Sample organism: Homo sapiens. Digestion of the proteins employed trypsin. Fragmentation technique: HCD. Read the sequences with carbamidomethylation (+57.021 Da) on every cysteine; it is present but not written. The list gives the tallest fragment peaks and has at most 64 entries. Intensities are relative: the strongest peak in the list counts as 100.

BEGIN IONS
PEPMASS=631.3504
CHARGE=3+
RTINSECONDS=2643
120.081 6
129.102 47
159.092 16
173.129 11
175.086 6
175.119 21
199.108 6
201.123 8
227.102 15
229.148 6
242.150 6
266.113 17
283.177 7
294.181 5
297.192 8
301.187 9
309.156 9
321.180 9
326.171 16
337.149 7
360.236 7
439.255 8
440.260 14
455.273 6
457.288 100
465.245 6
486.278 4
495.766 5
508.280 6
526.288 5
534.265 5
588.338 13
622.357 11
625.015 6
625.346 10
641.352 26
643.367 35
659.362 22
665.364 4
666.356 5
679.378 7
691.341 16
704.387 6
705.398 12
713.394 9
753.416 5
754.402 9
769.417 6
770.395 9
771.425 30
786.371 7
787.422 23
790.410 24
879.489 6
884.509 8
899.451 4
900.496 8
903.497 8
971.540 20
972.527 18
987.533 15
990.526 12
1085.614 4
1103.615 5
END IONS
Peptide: Q(deam)GPAKPEVLSIQWPGKR [99%]
PTMs: deamidation on Q1
Elemental formula: C86H138N24O24
Error: -1.2 ppm
Intensity explained: 63%
Backbone bonds with an ion: 9 of 16
Source protein: N-terminal EF-hand calcium-binding protein 1 (NECAB1, Q8N987)
Location: 166-182
Matched peaks: imm W at 159.092 | int LS-CO at 173.129 | y1 at 175.119 | int PE-CO at 199.108 | int LS at 201.123 | int PE at 227.102 | y4 2+ at 229.148 | int IQ at 242.150 | b3-H2O at 266.113 | int PGK at 283.177 | int PAK at 297.192 | int PEV at 326.171 | b4-H2O at 337.149 | y3 at 360.236 | int PEVL at 439.255 | y4-NH3 at 440.260 | y4 at 457.288 | b5-H2O at 465.245 | y8 2+ at 486.278 | b10-H2O 2+ at 495.766 | int PEVLS at 526.288 | y16 3+ at 588.338 | int PAKPEV at 622.357 | b12 2+ at 625.346 | y5 at 643.367 | b7-H2O at 691.341 | y12 2+ at 705.398 | y6-NH3 at 754.402 | y6 at 771.425 | b8-H2O at 790.410 | y7 at 884.509 | b9-H2O at 903.497 | y8 at 971.540 | b10-H2O at 990.526 | b11-H2O at 1103.615